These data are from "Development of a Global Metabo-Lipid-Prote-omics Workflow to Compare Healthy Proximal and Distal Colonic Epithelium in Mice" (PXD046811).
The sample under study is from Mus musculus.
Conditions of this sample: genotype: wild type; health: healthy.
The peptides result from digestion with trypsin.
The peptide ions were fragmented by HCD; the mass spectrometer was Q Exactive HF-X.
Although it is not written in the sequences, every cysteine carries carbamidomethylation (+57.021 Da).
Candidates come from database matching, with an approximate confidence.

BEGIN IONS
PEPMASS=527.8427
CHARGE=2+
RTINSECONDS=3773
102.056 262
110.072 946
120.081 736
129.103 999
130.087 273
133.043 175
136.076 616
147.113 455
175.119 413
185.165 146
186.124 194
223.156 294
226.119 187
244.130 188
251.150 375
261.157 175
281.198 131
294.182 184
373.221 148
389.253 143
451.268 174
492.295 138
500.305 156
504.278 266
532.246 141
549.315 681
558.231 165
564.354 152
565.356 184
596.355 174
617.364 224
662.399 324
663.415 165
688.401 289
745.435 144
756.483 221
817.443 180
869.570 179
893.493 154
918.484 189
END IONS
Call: GKLHVLLFK
Match probability: 99%
Matched intensity: 38%; Backbone bonds with an ion: 4 of 8; Protein match: Caveolae-associated protein 3 (Cavin3, Q91VJ2); Position in protein: 120-128; Measured neutral mass: 1053.671 Da; Order taken from the database: G1-K2, H4-L7
Matched peaks: {"immonium H": 110.07, "immonium F": 120.08, "y1-H2O": 129.10, "y1-NH3": 130.09, "y1": 147.11, "b2": 186.12, "b3-H2O": 281.20, "y2": 294.18, "y6": 756.48, "y7": 869.57}
Probably co-isolated: HLAGLGLTEAIDKNK, charge 3, m/z 527.30; its peaks: b2 251.15, y2 261.16, y3 389.25, b5 492.30, y4 504.28, b6 549.32, y5 617.36, b7 662.40, y6 688.40, y7 817.44